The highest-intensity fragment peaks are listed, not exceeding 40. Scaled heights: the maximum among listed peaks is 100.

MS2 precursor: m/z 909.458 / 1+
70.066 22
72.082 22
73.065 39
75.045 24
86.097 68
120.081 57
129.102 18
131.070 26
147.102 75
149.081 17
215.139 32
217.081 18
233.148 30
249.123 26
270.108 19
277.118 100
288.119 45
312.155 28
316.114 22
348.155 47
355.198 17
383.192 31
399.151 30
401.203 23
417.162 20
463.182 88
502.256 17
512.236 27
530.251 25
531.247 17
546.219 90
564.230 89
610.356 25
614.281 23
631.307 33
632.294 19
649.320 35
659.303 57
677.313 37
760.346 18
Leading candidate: FEADTITL
Estimated confidence: secure, 98%
Chemical formula: C41H64N8O15
Intensity explained: 63%
Backbone bonds with an ion: 5 of 7
Protein match: Nuclear receptor coactivator 4 (NCOA4, Q13772)
Position in protein: 140-147
Order not fixed by the main ion series: F1-E2, T7-L8
Ions assigned: 233.148 [y2 +TL], 277.118 [b2 +FE], 348.155 [b3 +A], 463.182 [b4 +D], 564.230 [b5 +T], 677.313 [b6 +I], 215.139 [y2-H2O], 546.219 [b5-H2O], 659.303 [b6-H2O], 760.346 [b7-H2O], 249.123 [a2], 649.320 [a6], 217.081 [DT internal], 270.108 [ADT-H2O internal], 288.119 [ADT internal], 316.114 [EAD internal], 401.203 [ADTI internal], 417.162 [EADT internal], 86.097 [imm L/I], 120.081 [imm F]

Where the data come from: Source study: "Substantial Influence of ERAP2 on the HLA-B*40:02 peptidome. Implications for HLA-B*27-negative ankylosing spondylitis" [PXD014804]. The biological source of the sample is Homo sapiens. Sample details: strain: HMy2.C1R transfected with HLA-B*40:02; material: B lymphoblastoid cells; extract: HLA class I-bound peptides (W6/32 immunoaffinity, acid elution). No protease digestion was performed before the peptides were measured. MS instrument: Q Exactive | fragmentation: HCD.